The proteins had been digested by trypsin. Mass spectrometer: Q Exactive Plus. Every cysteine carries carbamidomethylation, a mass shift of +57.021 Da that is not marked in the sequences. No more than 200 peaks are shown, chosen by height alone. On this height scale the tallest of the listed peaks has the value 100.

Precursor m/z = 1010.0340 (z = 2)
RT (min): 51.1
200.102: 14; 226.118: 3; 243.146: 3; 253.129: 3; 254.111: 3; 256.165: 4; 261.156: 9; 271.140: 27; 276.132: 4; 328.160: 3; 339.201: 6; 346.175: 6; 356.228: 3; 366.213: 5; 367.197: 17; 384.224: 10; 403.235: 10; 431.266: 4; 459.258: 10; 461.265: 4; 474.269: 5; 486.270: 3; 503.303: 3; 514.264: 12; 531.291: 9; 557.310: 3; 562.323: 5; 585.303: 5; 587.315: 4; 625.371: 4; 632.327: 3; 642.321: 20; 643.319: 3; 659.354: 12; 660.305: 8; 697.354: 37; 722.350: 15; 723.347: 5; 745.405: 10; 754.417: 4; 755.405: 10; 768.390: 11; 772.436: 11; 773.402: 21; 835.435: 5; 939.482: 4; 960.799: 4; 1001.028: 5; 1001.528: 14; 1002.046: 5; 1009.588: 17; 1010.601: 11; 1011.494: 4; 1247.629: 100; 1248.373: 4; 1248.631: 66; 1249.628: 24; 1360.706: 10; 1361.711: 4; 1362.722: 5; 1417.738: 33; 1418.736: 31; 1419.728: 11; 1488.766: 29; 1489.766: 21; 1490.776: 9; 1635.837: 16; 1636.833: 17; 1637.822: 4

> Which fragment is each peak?
261.156 [y2 +NK], 461.265 [y4 +TV], 562.323 [y5 +T], 722.350 [y6 +C], 835.435 [y7 +I], 1247.629 [y11], 1360.706 [y12 +L], 1417.738 [y13 +G], 1488.766 [y14 +A], 1635.837 [y15 +F], 200.102 [b2 +QA], 271.140 [b3 +A], 384.224 [b4 +L], 531.291 [b5 +F], 659.354 [b7 +AG], 772.436 [b8 +L], 253.129 [b3-H2O], 254.111 [b3-NH3], 366.213 [b4-H2O], 367.197 [b4-NH3], 514.264 [b5-NH3], 585.303 [b6-NH3], 642.321 [b7-NH3], 754.417 [b8-H2O], 755.405 [b8-NH3], 243.146 [a3], 356.228 [a4], 1001.028 [p-H2O^2], 1001.528 [p-NH3^2], 256.165 [internal AAL], 276.132 [internal FAG], 339.201 [internal AGLP], 403.235 [internal AALF], 643.319 [b7-NH3 M+1], 723.347 [y6 M+1], 1248.631 [y11 M+1], 1249.628 [y11 M+2], 1361.711 [y12 M+1], 1362.722 [y12 M+2], 1418.736 [y13 M+1], 1419.728 [y13 M+2], 1489.766 [y14 M+1], 1490.776 [y14 M+2], 1636.833 [y15 M+1], 1637.822 [y15 M+2]

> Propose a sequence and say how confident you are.
1. QAALFAGLPESVICTTVNK [99%]

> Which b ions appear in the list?
b2, b3, b4, b5, b7 and b8.